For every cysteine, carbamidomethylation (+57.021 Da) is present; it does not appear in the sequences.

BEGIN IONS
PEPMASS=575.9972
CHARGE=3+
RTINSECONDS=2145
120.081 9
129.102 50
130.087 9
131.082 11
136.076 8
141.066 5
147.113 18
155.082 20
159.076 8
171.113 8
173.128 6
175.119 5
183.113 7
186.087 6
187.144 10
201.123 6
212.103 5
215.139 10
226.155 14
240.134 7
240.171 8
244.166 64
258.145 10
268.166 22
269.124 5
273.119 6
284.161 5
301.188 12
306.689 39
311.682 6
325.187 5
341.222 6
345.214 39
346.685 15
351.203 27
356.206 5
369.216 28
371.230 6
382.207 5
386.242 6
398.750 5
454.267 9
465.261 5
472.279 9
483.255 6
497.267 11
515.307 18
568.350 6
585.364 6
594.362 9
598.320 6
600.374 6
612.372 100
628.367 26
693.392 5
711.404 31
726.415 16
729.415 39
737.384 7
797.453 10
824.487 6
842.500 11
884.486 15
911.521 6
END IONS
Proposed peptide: SGLKELTLSANPGITPK (high)
Calculated mass: 1724.9672 Da
Mass error: +1.5 ppm
Share of listed intensity explained: 80%
Bonds covered: 11 of 16
Peak identities:
y1 147.113
y2 244.166
y3 345.214
y6 612.372
y6^2 306.689
y7 726.415
y8 797.453
y9 884.486
b3 258.145
b4 386.242
b6 628.367
b7 729.415
b8 842.500
y1-H2O 129.102
y1-NH3 130.087
y2-H2O 226.155
y6-H2O 594.362
b3-H2O 240.134
b4-NH3 369.216
b5-H2O 497.267
b7-H2O 711.404
b7-H2O^2 356.206
b8-H2O 824.487
b9-H2O 911.521
a6 600.374
internal SA-CO 131.082
internal SA-H2O 141.066
internal PG 155.082
internal SA 159.076
internal GL 171.113
internal LS-CO 173.128
internal LS-H2O 183.113
internal AN 186.087
internal LT-CO 187.144
internal LS 201.123
internal NP 212.103
internal LT 215.139
internal PGI 268.166
internal NPG 269.124
internal SAN 273.119
internal LKE 371.230
internal NPGI 382.207
internal KELT 472.279

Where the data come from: The sample: run type: standard. Fragmentation mode: HCD. Source: synthetic peptides.